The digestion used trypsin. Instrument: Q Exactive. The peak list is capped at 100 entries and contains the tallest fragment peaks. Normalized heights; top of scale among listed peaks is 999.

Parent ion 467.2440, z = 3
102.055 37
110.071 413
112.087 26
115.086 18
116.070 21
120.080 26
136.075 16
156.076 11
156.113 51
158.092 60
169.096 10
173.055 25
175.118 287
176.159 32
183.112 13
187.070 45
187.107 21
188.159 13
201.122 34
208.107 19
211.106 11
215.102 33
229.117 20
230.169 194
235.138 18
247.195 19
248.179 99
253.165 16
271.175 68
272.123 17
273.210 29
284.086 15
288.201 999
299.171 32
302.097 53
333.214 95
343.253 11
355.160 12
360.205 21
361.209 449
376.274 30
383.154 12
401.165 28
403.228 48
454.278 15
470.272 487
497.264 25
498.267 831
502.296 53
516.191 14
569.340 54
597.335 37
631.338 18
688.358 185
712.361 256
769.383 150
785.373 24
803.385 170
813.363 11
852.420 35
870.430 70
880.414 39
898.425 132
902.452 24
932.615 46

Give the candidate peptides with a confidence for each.
(tmt)-MHVDGEVDIR (99%)

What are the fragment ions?
imm E 102.055
imm H 110.071
imm R-17 112.087
y1-17 158.092
int DG 173.055
y1 175.118
int GE 187.070
int VD-28 187.107
int EV-28 201.122
int EV-18 211.106
int VD 215.102
int EV 229.117
cleaved tag 230.169
y2-17 271.175
int VDG 272.123
int DGE-18 284.086
y2 288.201
b3(2+) 299.171
int DGE 302.097
a1 333.214
b1 361.209
int VDGE 401.165
y3 403.228
a2 470.272
b2 498.267
y4 502.296
a3 569.340
b3 597.335
y5 631.338
y6 688.358
b4 712.361
b5 769.383
y7-18 785.373
y7 803.385
a6 870.430
b6-18 880.414
b6 898.425
y8 902.452